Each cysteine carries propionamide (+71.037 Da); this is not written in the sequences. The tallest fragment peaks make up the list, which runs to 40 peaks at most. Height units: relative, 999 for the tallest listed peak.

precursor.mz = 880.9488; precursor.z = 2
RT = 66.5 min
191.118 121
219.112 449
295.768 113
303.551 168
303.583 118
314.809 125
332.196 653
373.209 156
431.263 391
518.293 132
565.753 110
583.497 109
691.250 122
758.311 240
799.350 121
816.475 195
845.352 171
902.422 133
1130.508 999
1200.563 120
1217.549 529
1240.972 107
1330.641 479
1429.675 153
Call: AFIVLSPAYSSHDPEK, 0.90
Mods: none
Calculated monoisotopic mass: 1759.8781 Da
Precursor mass error: +2.8 ppm
Matched intensity: 69%
Backbone bonds with an ion: 7 of 15
Organism: Bos taurus
Measured neutral mass: 1759.883 Da
Interpreted peaks: y10 (1130.508), b3 (332.196), y11 (1217.549), y12 (1330.641), b2 (219.112), b4 (431.263), y3 (373.209), y13 (1429.675), y7 (799.350), a2 (191.118), y10 2+ (565.753)

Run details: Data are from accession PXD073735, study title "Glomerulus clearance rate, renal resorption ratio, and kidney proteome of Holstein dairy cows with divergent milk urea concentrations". Source organism: Bos taurus. The sample: strain: German Holstein; material: kidney cortex and medulla; medium: total mixed ration, 15% crude protein. Proteolytic enzyme: trypsin. MS used: Q Exactive HF.